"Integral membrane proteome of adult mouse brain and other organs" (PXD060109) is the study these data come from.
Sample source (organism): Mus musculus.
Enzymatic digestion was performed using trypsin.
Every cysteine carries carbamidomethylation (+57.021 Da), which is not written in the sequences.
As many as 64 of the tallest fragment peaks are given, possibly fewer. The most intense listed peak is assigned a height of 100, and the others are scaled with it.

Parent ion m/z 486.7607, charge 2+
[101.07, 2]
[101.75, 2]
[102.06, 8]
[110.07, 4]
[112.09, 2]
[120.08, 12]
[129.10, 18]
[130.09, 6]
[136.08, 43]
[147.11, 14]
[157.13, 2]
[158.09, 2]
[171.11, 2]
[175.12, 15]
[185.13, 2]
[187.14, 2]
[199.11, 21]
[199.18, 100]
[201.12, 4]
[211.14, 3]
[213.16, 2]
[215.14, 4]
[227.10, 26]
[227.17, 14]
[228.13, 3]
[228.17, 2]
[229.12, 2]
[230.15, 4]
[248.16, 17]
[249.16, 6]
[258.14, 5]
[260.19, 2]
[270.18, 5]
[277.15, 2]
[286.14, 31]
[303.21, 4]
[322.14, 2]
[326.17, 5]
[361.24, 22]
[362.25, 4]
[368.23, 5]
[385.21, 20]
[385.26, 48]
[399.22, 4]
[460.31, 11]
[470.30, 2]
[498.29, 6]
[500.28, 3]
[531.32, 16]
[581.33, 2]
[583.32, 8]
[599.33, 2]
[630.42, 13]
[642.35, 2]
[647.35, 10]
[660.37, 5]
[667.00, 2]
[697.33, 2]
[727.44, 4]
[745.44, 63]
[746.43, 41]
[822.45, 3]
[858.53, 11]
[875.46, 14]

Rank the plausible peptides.
1. PEVFDPLR (0.99)

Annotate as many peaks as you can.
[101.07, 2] unassigned
[101.75, 2] unassigned
[102.06, 8] imm. E
[110.07, 4] unassigned
[112.09, 2] imm. R-NH3
[120.08, 12] imm. F
[129.10, 18] unassigned
[130.09, 6] unassigned
[136.08, 43] unassigned
[147.11, 14] unassigned
[157.13, 2] unassigned
[158.09, 2] y_1-NH3
[171.11, 2] unassigned
[175.12, 15] y_1
[185.13, 2] unassigned
[187.14, 2] unassigned
[199.11, 21] a_2
[199.18, 100] unassigned
[201.12, 4] unassigned
[211.14, 3] unassigned
[213.16, 2] unassigned
[215.14, 4] unassigned
[227.10, 26] b_2
[227.17, 14] unassigned
[228.13, 3] unassigned
[228.17, 2] unassigned
[229.12, 2] unassigned
[230.15, 4] unassigned
[248.16, 17] unassigned
[249.16, 6] unassigned
[258.14, 5] unassigned
[260.19, 2] unassigned
[270.18, 5] unassigned
[277.15, 2] unassigned
[286.14, 31] unassigned
[303.21, 4] unassigned
[322.14, 2] unassigned
[326.17, 5] b_3
[361.24, 22] unassigned
[362.25, 4] unassigned
[368.23, 5] y_3-NH3
[385.21, 20] unassigned
[385.26, 48] y_3
[399.22, 4] unassigned
[460.31, 11] unassigned
[470.30, 2] unassigned
[498.29, 6] unassigned
[500.28, 3] y_4
[531.32, 16] unassigned
[581.33, 2] unassigned
[583.32, 8] unassigned
[599.33, 2] unassigned
[630.42, 13] unassigned
[642.35, 2] unassigned
[647.35, 10] y_5
[660.37, 5] unassigned
[667.00, 2] unassigned
[697.33, 2] unassigned
[727.44, 4] unassigned
[745.44, 63] unassigned
[746.43, 41] unassigned
[822.45, 3] unassigned
[858.53, 11] unassigned
[875.46, 14] y_7

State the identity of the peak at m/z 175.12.
The peak at m/z 175.12 comes from y_1, that is, the last residue (R), charge 1+.

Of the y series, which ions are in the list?
y1, y3, y4, y5 and y7.

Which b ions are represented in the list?
b2 and b3.